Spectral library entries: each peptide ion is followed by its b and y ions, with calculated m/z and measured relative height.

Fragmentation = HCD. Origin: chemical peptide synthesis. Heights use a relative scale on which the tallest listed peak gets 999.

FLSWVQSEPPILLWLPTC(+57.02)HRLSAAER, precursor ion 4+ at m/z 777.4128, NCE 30
peak(175.12, 60) = y1; peak(261.16, 100) = b2; peak(348.19, 60) = b3
peak(433.22, 60) = y11^3; peak(470.91, 20) = y12^3; peak(534.27, 20) = b4
peak(570.64, 10) = y14^3; peak(600.80, 30) = y10^2; peak(633.34, 60) = b5
peak(649.33, 999) = y11^2; peak(678.38, 30) = y17^3; peak(705.87, 390) = y12^2
peak(710.73, 529) = y18^3; peak(761.40, 50) = b6; peak(798.91, 769) = y13^2
peak(848.43, 20) = b7; peak(855.45, 330) = y14^2; peak(911.99, 230) = y15^2
peak(968.53, 40) = y16^2; peak(977.47, 110) = b8; peak(1017.06, 130) = y17^2
peak(1065.59, 230) = y18^2; peak(1074.53, 20) = b9; peak(1130.11, 20) = y19^2
peak(1173.62, 70) = y20^2; peak(1284.66, 50) = b11; peak(1397.75, 30) = b12
peak(1510.83, 20) = b13

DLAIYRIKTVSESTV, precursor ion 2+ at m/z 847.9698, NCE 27
peak(219.13, 200) = y2; peak(229.12, 619) = b2; peak(300.16, 999) = b3
peak(306.17, 170) = y3; peak(413.24, 340) = b4; peak(435.21, 100) = y4
peak(522.24, 320) = y5; peak(621.31, 90) = y6; peak(695.39, 300) = b12^2
peak(698.40, 120) = y12^2; peak(722.36, 190) = y7; peak(732.40, 260) = b6
peak(733.91, 230) = y13^2; peak(738.91, 400) = b13^2; peak(789.43, 420) = b14^2
peak(790.46, 430) = y14^2; peak(845.49, 380) = b7; peak(850.45, 110) = y8
peak(963.54, 80) = y9; peak(973.58, 799) = b8; peak(1074.63, 200) = b9
peak(1119.64, 80) = y10; peak(1173.70, 739) = b10; peak(1260.73, 150) = b11
peak(1282.70, 190) = y11; peak(1389.77, 130) = b12; peak(1395.78, 110) = y12

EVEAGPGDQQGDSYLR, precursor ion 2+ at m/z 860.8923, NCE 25
peak(175.12, 130) = y1; peak(229.12, 150) = b2; peak(288.20, 80) = y2
peak(358.16, 230) = b3; peak(429.20, 100) = b4; peak(451.27, 60) = y3
peak(486.22, 160) = b5; peak(538.30, 150) = y4; peak(618.29, 999) = y11^2
peak(640.29, 20) = b7; peak(646.80, 989) = y12^2; peak(653.33, 40) = y5
peak(682.32, 669) = y13^2; peak(710.35, 310) = y6; peak(746.84, 440) = y14^2
peak(755.32, 40) = b8; peak(796.37, 30) = y15^2; peak(838.41, 200) = y7
peak(883.38, 40) = b9; peak(966.46, 210) = y8; peak(1011.44, 40) = b10
peak(1081.49, 100) = y9; peak(1138.51, 90) = y10; peak(1183.49, 20) = b12
peak(1235.57, 629) = y11; peak(1292.59, 569) = y12; peak(1363.62, 210) = y13
peak(1492.67, 70) = y14; peak(1546.67, 20) = b15

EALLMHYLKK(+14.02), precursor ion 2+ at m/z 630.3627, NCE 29
peak(161.13, 280) = y1; peak(201.09, 390) = b2; peak(289.22, 100) = y2
peak(314.17, 470) = b3; peak(351.72, 50) = y5^2; peak(402.31, 80) = y3
peak(417.24, 130) = y6^2; peak(427.26, 130) = b4; peak(473.78, 320) = y7^2
peak(530.32, 639) = y8^2; peak(558.30, 40) = b5; peak(565.37, 230) = y4
peak(565.84, 320) = y9^2; peak(695.35, 70) = b6; peak(702.43, 689) = y5
peak(833.47, 999) = y6; peak(858.42, 90) = b7; peak(946.55, 659) = y7
peak(971.50, 120) = b8; peak(1059.64, 220) = y8; peak(1099.60, 140) = b9

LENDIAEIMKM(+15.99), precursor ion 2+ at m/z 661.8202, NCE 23
peak(166.05, 260) = y1; peak(243.13, 519) = b2; peak(294.15, 390) = y2
peak(357.18, 100) = b3; peak(425.19, 340) = y3; peak(472.20, 380) = b4
peak(538.27, 260) = y4; peak(540.76, 100) = y9^2; peak(585.29, 270) = b5
peak(605.28, 90) = y10^2; peak(656.33, 170) = b6; peak(667.32, 360) = y5
peak(738.35, 999) = y6; peak(785.37, 150) = b7; peak(851.44, 250) = y7
peak(898.45, 190) = b8; peak(966.46, 190) = y8; peak(1029.49, 170) = b9
peak(1080.51, 809) = y9; peak(1157.59, 110) = b10; peak(1209.55, 100) = y10

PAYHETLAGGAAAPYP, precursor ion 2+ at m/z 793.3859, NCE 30
peak(169.10, 90) = b2; peak(332.16, 70) = b3; peak(442.22, 20) = b8^2
peak(447.22, 280) = y4; peak(469.22, 80) = b4; peak(470.73, 20) = b9^2
peak(499.24, 230) = b10^2; peak(518.26, 80) = y5; peak(534.76, 380) = b11^2
peak(570.28, 200) = b12^2; peak(598.26, 140) = b5; peak(699.31, 140) = b6
peak(812.39, 190) = b7; peak(883.43, 260) = b8; peak(940.45, 110) = b9
peak(997.47, 190) = b10; peak(1068.51, 470) = b11; peak(1139.55, 999) = b12

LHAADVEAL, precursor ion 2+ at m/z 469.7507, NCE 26
peak(132.10, 500) = y1; peak(203.14, 450) = y2; peak(251.15, 70) = b2
peak(304.16, 20) = b6^2; peak(322.19, 60) = b3; peak(332.18, 10) = y3
peak(368.68, 120) = b7^2; peak(393.22, 40) = b4; peak(404.20, 40) = b8^2
peak(508.25, 140) = b5; peak(607.32, 390) = b6; peak(736.36, 999) = b7
peak(807.40, 519) = b8

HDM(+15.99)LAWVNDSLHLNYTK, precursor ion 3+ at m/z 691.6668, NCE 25
peak(147.11, 416) = y1; peak(248.16, 333) = y2; peak(253.09, 583) = b2
peak(292.63, 28) = b5^2; peak(385.67, 305) = b6^2; peak(388.21, 555) = y6^2
peak(400.13, 111) = b3; peak(411.22, 194) = y3; peak(435.20, 194) = b7^2
peak(444.75, 166) = y7^2; peak(488.27, 583) = y8^2; peak(513.21, 250) = b4
peak(525.27, 416) = y4; peak(545.78, 194) = y9^2; peak(549.74, 111) = b9^2
peak(584.25, 888) = b5; peak(593.25, 139) = b10^2; peak(602.80, 555) = y10^2
peak(638.35, 527) = y5; peak(652.34, 333) = y11^2; peak(718.32, 500) = b12^2
peak(745.38, 305) = y12^2; peak(770.33, 999) = b6; peak(774.87, 250) = b13^2
peak(775.41, 777) = y6; peak(780.89, 194) = y13^2; peak(831.89, 361) = b14^2
peak(837.44, 139) = y14^2; peak(869.40, 389) = b7; peak(888.49, 194) = y7
peak(910.95, 389) = y15^2; peak(913.42, 305) = b15^2; peak(963.94, 250) = b16^2
peak(968.47, 333) = y16^2; peak(975.53, 250) = y8; peak(983.44, 83) = b8
peak(1090.55, 278) = y9; peak(1098.47, 166) = b9; peak(1185.50, 111) = b10
peak(1204.60, 527) = y10; peak(1298.58, 166) = b11; peak(1303.66, 111) = y11
peak(1489.74, 83) = y12